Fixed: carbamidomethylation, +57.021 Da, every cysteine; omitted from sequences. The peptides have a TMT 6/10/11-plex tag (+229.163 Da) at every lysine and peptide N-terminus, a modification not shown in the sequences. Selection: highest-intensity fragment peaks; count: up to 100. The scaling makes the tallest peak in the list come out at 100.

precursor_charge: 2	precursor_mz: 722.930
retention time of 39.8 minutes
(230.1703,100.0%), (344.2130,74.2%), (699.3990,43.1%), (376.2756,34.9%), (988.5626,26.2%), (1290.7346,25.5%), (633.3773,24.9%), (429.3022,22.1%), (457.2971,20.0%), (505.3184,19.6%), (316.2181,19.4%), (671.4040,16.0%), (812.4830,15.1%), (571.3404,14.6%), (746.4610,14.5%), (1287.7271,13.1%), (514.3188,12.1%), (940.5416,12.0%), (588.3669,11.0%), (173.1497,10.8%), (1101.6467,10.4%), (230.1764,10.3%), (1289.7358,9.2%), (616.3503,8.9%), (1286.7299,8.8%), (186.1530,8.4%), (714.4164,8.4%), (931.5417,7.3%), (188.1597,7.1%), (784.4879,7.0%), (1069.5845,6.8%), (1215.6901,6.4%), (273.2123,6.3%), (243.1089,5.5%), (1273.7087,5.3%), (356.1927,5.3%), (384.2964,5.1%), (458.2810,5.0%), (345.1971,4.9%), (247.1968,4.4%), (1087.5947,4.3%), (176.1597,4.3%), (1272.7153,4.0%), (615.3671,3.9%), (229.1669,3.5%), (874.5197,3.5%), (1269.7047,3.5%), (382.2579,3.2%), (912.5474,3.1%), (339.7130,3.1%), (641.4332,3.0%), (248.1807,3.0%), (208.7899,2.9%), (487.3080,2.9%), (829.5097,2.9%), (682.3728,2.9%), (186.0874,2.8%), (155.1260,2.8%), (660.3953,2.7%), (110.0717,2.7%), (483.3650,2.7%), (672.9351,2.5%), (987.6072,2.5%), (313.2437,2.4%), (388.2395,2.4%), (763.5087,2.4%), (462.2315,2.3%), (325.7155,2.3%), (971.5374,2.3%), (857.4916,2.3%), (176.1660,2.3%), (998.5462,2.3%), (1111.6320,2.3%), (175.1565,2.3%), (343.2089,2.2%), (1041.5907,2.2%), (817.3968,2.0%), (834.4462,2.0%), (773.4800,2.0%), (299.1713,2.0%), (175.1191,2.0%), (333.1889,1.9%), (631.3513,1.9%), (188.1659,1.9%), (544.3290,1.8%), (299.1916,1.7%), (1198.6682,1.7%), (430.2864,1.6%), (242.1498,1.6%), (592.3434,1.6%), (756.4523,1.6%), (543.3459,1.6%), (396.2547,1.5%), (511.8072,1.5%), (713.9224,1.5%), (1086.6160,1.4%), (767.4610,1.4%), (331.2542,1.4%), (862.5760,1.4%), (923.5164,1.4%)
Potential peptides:
#1 NIGGQIQEK: 0.99
Mods: only the fixed ones | Calculated monoisotopic mass: 1443.8451 Da | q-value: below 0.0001 | Source protein: Protein unc-45 homolog A (UNC45A, Q9H3U1) | Location: 134-142 | Order not fixed by the main ion series: none
What each peak is: 230.1703 tag ion, 344.2130 b1, 699.3990 b5, 376.2756 y1, 988.5626 y7, 633.3773 y3, 429.3022 a2, 457.2971 b2, 505.3184 y2, 316.2181 a1, 671.4040 a5, 812.4830 b6, 571.3404 b4, 746.4610 y4, 514.3188 b3, 940.5416 b7, 1101.6467 y8, 616.3503 y3-NH3, 714.4164 prec-NH3++, 931.5417 y6, 784.4879 a6, 1069.5845 b8, 243.1089 internal GGQ, 356.1927 internal IGGQ, 615.3671 y3-H2O, 874.5197 y5, 912.5474 a7, 487.3080 y2-H2O, 682.3728 b5-NH3, 186.0874 internal GQ, 971.5374 y7-NH3, 857.4916 y5-NH3, 1041.5907 a8, 299.1713 internal GQI, 242.1498 internal QI, 543.3459 a4, 713.9224 prec-H2O++, 923.5164 b7-NH3

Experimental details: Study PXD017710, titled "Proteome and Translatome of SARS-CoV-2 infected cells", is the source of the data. The sample was prepared from Homo sapiens. Digested with trypsin. Acquired on Q Exactive HF with HCD.